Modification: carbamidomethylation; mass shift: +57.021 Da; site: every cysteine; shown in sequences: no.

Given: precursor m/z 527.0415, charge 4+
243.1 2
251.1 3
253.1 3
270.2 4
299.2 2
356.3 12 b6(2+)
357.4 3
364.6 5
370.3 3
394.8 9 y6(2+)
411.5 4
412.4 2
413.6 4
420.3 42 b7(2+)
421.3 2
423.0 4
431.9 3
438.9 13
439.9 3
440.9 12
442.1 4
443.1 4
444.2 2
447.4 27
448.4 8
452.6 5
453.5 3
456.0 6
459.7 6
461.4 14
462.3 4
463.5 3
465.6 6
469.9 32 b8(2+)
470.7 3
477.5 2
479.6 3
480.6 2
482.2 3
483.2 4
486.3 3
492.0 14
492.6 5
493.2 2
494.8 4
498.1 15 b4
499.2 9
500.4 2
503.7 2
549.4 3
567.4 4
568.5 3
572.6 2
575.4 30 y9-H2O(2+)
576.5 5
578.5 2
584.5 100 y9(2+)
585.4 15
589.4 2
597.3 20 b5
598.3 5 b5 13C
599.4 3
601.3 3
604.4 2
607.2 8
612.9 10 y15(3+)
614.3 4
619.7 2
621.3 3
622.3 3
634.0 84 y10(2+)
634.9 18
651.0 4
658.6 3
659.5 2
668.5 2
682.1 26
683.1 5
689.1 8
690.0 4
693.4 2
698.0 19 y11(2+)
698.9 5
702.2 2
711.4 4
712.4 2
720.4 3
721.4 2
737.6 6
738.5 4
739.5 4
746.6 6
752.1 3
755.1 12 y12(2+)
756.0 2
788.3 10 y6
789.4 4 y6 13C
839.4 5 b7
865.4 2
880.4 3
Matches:
1. IRPMVNQVELHPLFQQR	very strong, 99%
Mods: none | Chemical formula: C94H153N29O24S | Mass error: +0.2 ppm | Intensity explained: 50% | Bond coverage: 7 of 16 | Species: Trypanosoma cruzi | Stretches of unproven order: I1-R2, P3-M4, E9-H11, P12-R17

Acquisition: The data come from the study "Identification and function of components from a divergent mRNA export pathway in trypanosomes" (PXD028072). The biological source of the sample is Trypanosoma cruzi Dm28c. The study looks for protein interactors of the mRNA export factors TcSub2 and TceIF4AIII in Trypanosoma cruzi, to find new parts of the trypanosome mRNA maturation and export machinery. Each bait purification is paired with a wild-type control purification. Recorded for this sample: strain: Dm28c; genotype: wild type. The proteins had been digested by trypsin. Which instrument? LTQ Orbitrap XL ETD. MS2 resolution: low (0.5 m/z tolerance).